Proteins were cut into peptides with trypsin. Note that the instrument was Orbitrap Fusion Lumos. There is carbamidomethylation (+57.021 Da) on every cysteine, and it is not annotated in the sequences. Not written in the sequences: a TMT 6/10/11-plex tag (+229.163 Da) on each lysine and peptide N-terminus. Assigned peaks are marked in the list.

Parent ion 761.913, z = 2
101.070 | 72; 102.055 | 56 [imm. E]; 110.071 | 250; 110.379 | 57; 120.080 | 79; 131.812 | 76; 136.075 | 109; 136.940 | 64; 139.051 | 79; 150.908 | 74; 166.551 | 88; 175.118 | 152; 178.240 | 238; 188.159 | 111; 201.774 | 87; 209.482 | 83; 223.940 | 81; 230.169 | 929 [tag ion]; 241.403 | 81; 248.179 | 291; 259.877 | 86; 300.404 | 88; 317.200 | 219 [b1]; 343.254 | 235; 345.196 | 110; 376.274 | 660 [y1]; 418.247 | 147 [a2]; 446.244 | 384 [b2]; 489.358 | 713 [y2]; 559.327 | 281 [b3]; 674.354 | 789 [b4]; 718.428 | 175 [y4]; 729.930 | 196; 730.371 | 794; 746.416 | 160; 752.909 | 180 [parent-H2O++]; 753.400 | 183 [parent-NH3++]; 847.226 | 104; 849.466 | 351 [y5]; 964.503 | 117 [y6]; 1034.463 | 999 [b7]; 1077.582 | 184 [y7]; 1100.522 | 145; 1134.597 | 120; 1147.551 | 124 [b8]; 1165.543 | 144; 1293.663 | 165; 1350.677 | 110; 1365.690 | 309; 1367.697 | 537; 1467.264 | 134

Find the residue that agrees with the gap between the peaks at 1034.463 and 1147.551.
That is a gap of 113.088, so it matches leucine or isoleucine (L/I) (residue mass 113.084).

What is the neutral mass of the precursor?
1521.811 Da, calculated as (m/z − 1.00728) × 2.

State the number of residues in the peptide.
Number of residues: 9.

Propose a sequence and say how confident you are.
SEIDMNDIK
P(correct): 0.99
Other candidates: none